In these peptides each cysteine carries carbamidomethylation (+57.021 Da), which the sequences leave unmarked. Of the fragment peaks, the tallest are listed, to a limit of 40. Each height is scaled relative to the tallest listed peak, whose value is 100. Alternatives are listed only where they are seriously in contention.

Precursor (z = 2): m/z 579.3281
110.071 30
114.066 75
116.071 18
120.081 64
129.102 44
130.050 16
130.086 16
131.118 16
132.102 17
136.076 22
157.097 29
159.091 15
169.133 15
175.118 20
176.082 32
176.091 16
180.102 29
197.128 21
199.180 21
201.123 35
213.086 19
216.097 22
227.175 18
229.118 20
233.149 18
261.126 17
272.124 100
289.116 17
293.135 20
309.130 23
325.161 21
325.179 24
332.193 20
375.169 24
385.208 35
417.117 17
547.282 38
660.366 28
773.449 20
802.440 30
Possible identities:
1) [Carbamyl]-DILLISQNAK (confidence 80%)
2) something else (confidence 20%)
Neutral mass: 1156.642 Da
Labelled peaks: y1-H2O = 129.102; y1-NH3 = 130.086; y2-NH3 = 201.123; b2 = 272.124; y3 = 332.193; b3 = 385.208; y5 = 547.282; y6 = 660.366; y7 = 773.449

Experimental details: This one is from Rattus norvegicus. Peptides were generated by digestion with trypsin.